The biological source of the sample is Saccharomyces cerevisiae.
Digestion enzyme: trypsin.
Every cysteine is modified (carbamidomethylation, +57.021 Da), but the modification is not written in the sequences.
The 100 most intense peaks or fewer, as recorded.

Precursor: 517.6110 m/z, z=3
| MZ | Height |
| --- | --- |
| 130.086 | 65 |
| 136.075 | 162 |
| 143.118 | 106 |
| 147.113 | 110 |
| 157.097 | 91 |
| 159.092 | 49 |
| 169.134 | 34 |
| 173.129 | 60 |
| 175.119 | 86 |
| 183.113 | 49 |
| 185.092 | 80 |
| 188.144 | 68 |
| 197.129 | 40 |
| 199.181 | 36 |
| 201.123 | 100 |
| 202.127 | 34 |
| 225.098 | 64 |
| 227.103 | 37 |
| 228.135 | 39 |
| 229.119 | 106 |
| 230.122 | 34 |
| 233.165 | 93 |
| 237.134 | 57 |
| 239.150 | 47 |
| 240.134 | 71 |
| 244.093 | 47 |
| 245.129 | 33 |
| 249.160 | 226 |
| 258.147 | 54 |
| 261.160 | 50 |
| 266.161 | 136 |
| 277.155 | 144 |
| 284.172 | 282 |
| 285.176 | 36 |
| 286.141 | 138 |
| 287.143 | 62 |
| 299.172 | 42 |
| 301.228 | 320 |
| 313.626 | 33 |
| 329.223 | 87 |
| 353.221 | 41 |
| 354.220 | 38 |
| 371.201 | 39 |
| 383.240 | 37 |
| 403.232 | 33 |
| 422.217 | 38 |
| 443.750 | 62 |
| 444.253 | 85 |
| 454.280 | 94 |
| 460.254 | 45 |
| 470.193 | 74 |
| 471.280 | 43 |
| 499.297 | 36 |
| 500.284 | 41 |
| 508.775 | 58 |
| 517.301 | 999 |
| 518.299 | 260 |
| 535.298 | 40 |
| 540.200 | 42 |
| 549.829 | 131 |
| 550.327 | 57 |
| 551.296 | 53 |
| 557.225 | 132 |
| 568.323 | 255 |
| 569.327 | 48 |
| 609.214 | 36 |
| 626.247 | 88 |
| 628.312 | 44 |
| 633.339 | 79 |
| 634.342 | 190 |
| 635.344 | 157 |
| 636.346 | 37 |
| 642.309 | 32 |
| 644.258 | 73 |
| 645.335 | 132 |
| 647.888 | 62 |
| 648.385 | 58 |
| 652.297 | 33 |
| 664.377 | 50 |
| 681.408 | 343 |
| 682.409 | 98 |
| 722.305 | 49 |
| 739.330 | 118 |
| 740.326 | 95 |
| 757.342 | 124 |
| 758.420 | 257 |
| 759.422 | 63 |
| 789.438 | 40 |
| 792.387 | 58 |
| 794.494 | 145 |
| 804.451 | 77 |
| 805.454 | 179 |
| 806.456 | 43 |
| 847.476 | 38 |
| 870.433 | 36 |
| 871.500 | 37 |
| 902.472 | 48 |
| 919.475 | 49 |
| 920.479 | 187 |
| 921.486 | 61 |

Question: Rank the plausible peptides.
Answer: SPENESLILNAVHK
Reliability: firm

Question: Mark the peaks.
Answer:
y1-NH3 130.086
y1 147.113
a2 157.097
b2 185.092
y2-H2O 266.161
y2 284.172
y2 M+1 285.176
a3 286.141
a3 M+1 287.143
int(LNA) 299.172
y3 383.240
int(NAVH) 422.217
y4 454.280
int(PENE) 470.193
b5-NH3 540.200
y5-NH3 551.296
b5 557.225
y5 568.323
y5 M+1 569.327
b6-H2O 626.247
b6 644.258
y6-NH3 664.377
y6 681.408
y6 M+1 682.409
b7-H2O 739.330
b7 757.342
y7 794.494
b8 870.433

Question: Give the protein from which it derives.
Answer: Cytoplasmic export protein 1 (CEX1, Q12453), residues 52 to 65.

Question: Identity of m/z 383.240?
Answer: The annotation at m/z 383.240 is y3, which stands for the last 3 residues (VHK), charge 1+.

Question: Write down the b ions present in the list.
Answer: b2, b5, b6, b7 and b8.

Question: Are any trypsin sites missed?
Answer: It has none.